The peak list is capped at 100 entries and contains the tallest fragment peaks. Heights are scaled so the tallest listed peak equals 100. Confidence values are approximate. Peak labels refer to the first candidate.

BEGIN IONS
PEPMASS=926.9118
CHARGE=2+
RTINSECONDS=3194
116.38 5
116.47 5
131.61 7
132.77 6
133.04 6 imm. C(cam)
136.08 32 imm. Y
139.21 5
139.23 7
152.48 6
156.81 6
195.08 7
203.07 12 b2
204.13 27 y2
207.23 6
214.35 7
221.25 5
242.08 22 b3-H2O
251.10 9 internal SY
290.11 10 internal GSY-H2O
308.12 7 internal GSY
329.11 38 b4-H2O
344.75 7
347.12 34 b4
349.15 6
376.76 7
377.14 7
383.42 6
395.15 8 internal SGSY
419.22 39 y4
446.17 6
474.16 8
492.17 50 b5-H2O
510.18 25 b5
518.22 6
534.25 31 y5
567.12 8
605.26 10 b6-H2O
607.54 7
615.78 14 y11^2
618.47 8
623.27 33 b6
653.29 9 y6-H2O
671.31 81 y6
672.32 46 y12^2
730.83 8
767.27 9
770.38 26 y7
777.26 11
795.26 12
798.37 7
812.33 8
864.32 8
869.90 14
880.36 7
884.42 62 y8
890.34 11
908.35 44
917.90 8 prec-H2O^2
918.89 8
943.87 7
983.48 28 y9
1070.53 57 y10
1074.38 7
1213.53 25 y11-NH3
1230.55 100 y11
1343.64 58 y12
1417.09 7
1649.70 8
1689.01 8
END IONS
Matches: {"DSGSYLC(+57.02)SVNVHDSQGK": 0.99}
Modifications: carbamidomethylation on C7 | Chemical formula: C75H117N23O30S | Calculated monoisotopic mass: 1851.8057 Da | Precursor mass error: +1.8 ppm | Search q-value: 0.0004 | Neutral mass: 1851.809 Da | Order not fixed by the main ion series: D1-S2, G3-S4, S14-Q15, G16-K17

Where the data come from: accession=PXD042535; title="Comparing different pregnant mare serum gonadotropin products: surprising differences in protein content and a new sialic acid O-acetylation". Sample source (organism): Equus caballus. The study compares the protein composition and the site-specific N-glycosylation of four commercial pregnant mare serum gonadotropin (equine chorionic gonadotropin) products by proteomics. Each product is one run, analysed for protein identification and glycopeptides. Sample conditions: material: pregnant mare serum gonadotropin product; product: company D. Proteins were proteolysed with trypsin. The instrument in this experiment was Q Exactive.